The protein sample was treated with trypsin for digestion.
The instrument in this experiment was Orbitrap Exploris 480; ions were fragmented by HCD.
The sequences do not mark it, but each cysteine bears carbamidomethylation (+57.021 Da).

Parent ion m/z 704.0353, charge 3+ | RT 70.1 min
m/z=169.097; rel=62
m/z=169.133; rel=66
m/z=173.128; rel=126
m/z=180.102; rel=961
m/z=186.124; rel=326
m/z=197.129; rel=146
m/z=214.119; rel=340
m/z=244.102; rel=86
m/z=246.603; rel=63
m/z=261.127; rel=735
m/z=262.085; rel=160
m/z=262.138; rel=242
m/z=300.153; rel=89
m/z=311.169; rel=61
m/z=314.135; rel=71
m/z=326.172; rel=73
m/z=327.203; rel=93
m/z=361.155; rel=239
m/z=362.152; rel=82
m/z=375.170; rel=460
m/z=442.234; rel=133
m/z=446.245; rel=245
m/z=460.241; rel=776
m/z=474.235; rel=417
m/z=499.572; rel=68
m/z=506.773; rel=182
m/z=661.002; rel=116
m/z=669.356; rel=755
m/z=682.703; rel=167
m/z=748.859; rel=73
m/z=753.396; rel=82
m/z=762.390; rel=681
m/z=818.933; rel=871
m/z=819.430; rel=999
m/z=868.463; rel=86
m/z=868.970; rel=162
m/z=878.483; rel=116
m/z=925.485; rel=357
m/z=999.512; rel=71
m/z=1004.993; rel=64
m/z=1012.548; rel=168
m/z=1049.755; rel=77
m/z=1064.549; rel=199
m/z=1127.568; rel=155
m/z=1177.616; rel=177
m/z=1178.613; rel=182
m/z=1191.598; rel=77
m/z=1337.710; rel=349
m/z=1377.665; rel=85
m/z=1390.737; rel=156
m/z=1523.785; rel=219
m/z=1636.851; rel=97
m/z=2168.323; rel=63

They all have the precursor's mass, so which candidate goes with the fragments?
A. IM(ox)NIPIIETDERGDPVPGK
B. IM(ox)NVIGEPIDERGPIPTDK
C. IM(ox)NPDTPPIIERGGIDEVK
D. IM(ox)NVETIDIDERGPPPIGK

B

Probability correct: 0.99
Explained peaks: 819.430 is y(15)²⁺ iso1, 818.933 is y(15)²⁺, 460.241 is y(4), 669.356 is y(12)²⁺, 261.127 is b(2), 762.390 is y(14)²⁺, 375.170 is b(3), 474.235 is b(4), 925.485 is y(17)²⁺, 1337.710 is y(12), 214.119 is internal-NV, 186.124 is internal-NV-CO, 446.245 is a(4), 262.138 is y(2), 361.155 is internal-M(ox)NV, 1523.785 is y(14), 506.773 is y(9)²⁺, 1012.548 is y(9), 682.703 is p-CH4SO³⁺, 868.970 is y(16)²⁺ iso1, 262.085 is internal-M(ox)N, 1127.568 is y(10), 197.129 is b(2)-CH4SO, 442.234 is y(4)-H2O, 1636.851 is y(15), 327.203 is internal-NVI, 300.153 is internal-IGE, 868.463 is y(16)²⁺, 326.172 is internal-PID, 314.135 is internal-PTD, 311.169 is b(3)-CH4SO